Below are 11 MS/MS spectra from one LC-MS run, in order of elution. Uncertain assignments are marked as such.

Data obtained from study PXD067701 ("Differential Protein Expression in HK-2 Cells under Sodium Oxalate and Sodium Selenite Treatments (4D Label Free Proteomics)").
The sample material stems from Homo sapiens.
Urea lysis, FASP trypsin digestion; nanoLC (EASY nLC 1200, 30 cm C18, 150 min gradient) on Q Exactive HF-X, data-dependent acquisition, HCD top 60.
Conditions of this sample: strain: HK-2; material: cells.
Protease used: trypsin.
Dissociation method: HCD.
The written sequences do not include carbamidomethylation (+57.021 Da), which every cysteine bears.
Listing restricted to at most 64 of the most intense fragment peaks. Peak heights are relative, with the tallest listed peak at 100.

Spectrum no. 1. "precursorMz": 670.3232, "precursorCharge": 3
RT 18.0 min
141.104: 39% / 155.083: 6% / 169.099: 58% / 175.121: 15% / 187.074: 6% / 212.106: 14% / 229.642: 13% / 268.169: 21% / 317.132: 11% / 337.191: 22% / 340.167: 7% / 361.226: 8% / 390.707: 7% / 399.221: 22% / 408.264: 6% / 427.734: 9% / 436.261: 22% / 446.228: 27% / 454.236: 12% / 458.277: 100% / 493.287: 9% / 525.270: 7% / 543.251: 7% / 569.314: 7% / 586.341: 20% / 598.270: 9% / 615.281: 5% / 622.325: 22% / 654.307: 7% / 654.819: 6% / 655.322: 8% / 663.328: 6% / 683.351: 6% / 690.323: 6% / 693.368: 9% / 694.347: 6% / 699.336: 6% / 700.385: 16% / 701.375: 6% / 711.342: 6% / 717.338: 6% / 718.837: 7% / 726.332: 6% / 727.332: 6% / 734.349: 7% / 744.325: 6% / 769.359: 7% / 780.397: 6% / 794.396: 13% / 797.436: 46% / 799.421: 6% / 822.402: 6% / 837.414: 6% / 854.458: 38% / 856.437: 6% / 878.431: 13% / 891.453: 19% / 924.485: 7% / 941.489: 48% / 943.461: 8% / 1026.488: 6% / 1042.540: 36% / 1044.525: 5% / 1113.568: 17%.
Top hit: MGQMKPDDSKPPVYGACK
Reliability: likely, 65%
Annotated peaks:
317.132	b3
446.228	y8^2
598.270	y5
655.322	b6-H2O
717.338	y13^2
794.396	y7
891.453	y8

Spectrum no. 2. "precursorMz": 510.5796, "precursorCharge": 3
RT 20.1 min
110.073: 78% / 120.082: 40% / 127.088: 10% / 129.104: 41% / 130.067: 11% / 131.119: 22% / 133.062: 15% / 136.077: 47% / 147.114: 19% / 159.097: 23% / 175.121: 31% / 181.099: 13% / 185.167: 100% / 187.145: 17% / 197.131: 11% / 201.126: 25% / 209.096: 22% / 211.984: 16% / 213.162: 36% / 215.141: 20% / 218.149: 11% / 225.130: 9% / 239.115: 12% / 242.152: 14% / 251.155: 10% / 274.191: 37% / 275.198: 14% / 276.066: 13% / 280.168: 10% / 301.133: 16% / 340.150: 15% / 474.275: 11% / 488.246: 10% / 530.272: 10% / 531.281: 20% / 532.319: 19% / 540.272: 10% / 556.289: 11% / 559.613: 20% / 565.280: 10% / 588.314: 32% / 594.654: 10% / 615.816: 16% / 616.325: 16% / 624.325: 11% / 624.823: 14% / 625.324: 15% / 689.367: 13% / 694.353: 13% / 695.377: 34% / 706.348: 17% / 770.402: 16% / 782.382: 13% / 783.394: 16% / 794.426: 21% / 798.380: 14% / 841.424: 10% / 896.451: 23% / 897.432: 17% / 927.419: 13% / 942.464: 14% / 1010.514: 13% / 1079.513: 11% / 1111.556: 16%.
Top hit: DCITLEGDQVSHR
Reliability: possible, 40%
Annotated peaks:
110.073	Imm-H
175.121	y1
276.066	b2
798.380	y7
927.419	y8

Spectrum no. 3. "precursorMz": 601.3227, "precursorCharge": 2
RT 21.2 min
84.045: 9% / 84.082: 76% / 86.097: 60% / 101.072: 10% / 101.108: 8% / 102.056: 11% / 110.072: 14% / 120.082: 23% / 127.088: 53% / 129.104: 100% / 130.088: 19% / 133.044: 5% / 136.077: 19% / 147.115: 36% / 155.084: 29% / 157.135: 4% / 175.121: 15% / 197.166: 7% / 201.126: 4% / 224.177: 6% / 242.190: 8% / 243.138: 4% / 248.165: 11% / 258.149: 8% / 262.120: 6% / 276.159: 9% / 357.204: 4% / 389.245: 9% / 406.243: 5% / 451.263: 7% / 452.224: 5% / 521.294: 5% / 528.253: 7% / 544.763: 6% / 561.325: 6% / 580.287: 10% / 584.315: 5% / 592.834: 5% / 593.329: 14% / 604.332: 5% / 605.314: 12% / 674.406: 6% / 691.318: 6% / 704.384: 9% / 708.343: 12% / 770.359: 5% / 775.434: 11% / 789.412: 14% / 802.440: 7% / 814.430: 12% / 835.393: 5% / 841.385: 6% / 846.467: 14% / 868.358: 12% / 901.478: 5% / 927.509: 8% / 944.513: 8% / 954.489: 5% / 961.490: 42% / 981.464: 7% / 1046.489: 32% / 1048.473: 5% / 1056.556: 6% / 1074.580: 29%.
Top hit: FNEHIEALTK
Reliability: probable, 95%
Annotated peaks:
84.045	Imm-E-H2O
84.082	Imm-K-NH3
86.097	Imm-L/I
101.108	Imm-K
102.056	Imm-E
110.072	Imm-H
120.082	Imm-F
129.104	y1-H2O
130.088	y1-NH3
147.115	y1
248.165	y2
262.120	b2
406.243	y7^2
528.253	b9^2
561.325	y5
674.406	y6
770.359	b6
841.385	b7
954.489	b8

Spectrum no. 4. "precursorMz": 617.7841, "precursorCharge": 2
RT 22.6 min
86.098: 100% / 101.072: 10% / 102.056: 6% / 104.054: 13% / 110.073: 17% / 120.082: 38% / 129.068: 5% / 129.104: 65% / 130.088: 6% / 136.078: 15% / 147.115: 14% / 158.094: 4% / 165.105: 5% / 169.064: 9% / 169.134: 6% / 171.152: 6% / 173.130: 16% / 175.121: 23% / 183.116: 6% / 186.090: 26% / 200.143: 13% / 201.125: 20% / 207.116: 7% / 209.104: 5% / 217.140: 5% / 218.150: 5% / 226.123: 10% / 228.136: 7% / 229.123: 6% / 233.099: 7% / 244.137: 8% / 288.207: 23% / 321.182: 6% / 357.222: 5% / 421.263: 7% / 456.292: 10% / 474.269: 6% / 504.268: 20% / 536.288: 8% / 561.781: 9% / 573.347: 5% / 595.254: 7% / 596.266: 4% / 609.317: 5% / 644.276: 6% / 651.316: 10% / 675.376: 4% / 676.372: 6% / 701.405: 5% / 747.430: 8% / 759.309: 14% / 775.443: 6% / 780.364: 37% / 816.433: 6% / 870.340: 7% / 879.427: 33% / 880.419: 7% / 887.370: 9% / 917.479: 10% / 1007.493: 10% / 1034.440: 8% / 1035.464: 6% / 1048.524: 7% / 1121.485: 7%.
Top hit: LSFQDCYSSK
Reliability: probable, 95%
Annotated peaks:
86.098	Imm-L/I
101.072	Imm-Q
120.082	Imm-F
129.104	y1-H2O
130.088	y1-NH3
136.078	Imm-Y
147.115	y1
173.130	a2
183.116	b2-H2O
201.125	b2
321.182	y3
644.276	y5
759.309	y6
870.340	y7-NH3
887.370	y7
1034.440	y8

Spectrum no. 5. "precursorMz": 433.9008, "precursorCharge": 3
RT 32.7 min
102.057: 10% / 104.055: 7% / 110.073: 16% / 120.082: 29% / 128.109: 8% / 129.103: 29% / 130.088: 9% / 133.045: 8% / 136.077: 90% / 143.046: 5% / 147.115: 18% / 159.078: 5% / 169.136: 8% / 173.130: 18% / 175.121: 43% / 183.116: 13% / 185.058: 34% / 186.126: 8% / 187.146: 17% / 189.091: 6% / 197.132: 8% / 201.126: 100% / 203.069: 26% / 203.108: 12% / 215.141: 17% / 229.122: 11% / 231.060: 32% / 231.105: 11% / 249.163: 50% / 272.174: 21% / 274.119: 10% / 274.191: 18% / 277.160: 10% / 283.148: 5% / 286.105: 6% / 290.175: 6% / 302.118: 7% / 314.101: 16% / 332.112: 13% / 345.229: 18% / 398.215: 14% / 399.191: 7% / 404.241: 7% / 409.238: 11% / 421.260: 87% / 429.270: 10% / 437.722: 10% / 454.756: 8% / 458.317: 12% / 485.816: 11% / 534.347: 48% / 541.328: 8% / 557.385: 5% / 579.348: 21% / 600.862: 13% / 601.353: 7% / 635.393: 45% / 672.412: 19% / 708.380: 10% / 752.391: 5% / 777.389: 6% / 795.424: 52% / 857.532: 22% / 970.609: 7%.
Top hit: DLYISEGLHPR
Reliability: confident, 99%
Annotated peaks:
102.057	Imm-E
110.073	Imm-H
136.077	Imm-Y
175.121	y1
201.126	a2
229.122	b2
272.174	y2
290.175	y5^2
398.215	y7^2
409.238	y3
454.756	y8^2
579.348	y5
708.380	y6
795.424	y7

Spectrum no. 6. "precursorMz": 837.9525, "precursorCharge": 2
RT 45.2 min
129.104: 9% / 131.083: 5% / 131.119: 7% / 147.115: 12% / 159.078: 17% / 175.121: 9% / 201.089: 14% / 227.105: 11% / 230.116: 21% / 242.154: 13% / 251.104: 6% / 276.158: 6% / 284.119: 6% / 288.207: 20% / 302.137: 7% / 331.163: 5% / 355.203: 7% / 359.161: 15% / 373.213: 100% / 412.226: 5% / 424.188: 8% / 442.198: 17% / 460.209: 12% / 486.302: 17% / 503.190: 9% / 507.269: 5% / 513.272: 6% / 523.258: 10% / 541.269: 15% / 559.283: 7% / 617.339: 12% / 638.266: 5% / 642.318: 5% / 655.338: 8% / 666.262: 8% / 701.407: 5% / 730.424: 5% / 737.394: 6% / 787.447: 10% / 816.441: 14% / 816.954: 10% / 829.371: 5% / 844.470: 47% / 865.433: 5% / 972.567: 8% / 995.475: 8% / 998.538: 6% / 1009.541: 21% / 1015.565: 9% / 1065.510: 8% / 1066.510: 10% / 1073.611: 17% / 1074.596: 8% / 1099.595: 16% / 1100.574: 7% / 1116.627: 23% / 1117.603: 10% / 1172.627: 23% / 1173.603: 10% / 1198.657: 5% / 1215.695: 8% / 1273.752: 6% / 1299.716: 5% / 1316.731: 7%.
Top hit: SAAETVTK[+43.0058]GGIMLPEK
Reliability: probable, 90%
Annotated peaks:
129.104	y1-H2O
131.083	a2
147.115	y1
159.078	b2
201.089	internal AE
227.105	internal PE
230.116	b3
276.158	y2
302.137	internal AET
331.163	a4
355.203	y3-H2O
359.161	b4
373.213	y3
442.198	b5-H2O
460.209	b5
486.302	y4
541.269	b6-H2O
559.283	b6
617.339	y5
642.318	b7-H2O
730.424	y6
787.447	y7
844.470	y8
998.538	y9-NH3
1015.565	y9
1099.595	y10-NH3
1116.627	y10
1198.657	y11-NH3
1215.695	y11
1299.716	y12-NH3
1316.731	y12

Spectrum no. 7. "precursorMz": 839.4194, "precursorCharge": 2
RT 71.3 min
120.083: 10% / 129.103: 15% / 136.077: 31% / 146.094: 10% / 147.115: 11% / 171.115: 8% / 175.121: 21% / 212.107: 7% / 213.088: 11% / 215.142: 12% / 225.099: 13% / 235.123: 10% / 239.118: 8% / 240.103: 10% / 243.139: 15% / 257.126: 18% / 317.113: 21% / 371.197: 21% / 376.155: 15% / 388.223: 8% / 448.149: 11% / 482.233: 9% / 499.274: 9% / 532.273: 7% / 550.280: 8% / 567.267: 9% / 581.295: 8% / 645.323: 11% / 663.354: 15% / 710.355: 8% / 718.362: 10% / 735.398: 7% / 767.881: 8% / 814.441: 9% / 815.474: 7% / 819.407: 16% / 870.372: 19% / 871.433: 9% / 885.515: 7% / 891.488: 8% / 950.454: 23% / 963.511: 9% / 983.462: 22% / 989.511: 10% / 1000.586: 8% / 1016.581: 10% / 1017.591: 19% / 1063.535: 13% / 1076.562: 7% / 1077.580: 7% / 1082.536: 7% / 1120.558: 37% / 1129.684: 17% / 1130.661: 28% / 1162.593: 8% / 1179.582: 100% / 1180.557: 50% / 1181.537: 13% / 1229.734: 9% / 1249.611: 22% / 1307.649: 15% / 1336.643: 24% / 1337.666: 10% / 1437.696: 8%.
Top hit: IEQQPVLCEVFCR
Reliability: confident, 99%
Annotated peaks:
120.083	Imm-F
175.121	y1
215.142	a2
243.139	b2
371.197	b3
482.233	b4-NH3
581.295	y4
645.323	y10-H2O^2
718.362	y11^2
870.372	y6
983.462	y7
1082.536	y8
1179.582	y9
1307.649	y10

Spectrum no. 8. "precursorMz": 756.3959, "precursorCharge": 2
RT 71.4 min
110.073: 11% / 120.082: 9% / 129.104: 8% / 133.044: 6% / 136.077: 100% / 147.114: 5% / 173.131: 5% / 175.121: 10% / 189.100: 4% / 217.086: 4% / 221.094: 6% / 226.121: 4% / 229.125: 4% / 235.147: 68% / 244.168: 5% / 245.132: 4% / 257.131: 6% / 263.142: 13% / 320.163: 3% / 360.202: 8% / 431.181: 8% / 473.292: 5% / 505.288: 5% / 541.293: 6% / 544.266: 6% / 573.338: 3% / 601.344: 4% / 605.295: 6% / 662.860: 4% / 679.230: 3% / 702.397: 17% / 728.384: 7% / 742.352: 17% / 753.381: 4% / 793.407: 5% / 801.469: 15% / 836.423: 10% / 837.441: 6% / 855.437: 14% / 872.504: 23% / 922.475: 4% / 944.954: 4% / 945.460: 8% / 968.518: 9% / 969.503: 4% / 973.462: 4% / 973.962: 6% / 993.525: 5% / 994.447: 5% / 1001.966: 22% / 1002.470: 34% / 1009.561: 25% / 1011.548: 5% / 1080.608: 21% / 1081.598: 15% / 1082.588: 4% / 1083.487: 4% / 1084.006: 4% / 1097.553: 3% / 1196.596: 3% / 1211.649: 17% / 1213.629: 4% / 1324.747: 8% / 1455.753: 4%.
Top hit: SDLDLLLHMNNAR
Reliability: confident, 99%
Annotated peaks:
110.073	Imm-H
175.121	y1
360.202	y3
431.181	b4
544.266	b5
605.295	y5
742.352	y6
855.437	y7
968.518	y8
1081.598	y9

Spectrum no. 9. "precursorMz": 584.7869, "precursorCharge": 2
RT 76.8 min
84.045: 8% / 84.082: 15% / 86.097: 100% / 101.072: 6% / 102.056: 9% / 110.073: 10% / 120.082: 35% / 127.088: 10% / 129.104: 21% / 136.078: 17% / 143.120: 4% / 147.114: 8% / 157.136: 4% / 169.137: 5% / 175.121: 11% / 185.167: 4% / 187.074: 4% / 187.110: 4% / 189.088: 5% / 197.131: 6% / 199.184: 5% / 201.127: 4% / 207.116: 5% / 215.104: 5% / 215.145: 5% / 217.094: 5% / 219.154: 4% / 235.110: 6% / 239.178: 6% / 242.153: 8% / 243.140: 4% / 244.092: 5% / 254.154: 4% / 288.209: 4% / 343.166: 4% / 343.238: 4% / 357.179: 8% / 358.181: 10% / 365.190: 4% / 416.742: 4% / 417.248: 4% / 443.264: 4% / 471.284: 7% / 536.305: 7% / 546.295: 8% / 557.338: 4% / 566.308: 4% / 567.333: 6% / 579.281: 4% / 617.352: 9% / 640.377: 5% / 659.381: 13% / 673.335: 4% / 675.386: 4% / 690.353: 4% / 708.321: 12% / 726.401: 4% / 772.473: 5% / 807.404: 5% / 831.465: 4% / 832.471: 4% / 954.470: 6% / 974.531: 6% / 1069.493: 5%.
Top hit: VDFVECLMR
Reliability: likely, 70%
Annotated peaks:
84.045	Imm-E-H2O
86.097	Imm-L/I
102.056	Imm-E
120.082	Imm-F
175.121	y1
187.110	a2
215.104	b2
579.281	y4
708.321	y5
807.404	y6
954.470	y7
1069.493	y8

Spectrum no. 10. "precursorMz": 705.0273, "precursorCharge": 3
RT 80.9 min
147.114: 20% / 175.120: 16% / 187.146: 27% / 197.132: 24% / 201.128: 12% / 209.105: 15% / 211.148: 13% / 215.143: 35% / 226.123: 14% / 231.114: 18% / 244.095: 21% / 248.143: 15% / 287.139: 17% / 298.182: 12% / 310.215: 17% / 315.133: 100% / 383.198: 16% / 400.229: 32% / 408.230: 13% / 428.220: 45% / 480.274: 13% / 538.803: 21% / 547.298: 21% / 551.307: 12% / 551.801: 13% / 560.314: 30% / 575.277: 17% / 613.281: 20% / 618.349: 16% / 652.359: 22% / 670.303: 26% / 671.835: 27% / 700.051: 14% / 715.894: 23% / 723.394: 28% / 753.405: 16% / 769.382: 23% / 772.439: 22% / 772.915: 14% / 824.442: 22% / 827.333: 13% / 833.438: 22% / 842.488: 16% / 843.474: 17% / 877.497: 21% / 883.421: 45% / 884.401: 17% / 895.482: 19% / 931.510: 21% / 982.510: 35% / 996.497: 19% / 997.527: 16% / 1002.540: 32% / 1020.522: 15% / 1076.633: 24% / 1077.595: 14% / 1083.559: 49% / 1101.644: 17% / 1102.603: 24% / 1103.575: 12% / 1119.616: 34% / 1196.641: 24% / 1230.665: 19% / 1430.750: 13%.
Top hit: IWTLEQPPDEAGSAAVCLR
Reliability: likely, 65%
Annotated peaks:
175.120	y1
547.298	y4
618.349	y5
671.835	y13^2
753.405	b6-H2O
833.438	y8

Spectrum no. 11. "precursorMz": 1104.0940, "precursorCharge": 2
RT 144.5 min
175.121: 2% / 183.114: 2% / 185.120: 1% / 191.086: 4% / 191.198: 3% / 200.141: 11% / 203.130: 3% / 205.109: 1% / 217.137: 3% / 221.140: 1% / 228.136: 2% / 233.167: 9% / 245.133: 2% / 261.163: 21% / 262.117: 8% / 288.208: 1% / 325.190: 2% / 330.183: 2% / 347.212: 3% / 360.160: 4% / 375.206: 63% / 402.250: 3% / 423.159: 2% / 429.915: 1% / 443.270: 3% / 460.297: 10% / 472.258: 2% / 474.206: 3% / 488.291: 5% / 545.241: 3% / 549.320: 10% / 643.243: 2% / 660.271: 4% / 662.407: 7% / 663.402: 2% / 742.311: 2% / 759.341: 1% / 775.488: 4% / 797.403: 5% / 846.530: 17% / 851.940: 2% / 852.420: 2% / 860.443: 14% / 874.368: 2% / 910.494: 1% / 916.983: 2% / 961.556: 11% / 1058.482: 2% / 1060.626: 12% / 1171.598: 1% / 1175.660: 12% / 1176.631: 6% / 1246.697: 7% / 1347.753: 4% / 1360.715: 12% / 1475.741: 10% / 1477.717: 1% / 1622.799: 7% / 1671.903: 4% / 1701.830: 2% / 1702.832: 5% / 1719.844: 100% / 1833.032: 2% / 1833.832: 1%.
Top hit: SGYDIPLNPLNLIPFYAGSR
Reliability: possible, 55%
Annotated peaks:
175.121	y1
423.159	b4
797.403	y7
910.494	y8
1347.753	y12
1671.903	y15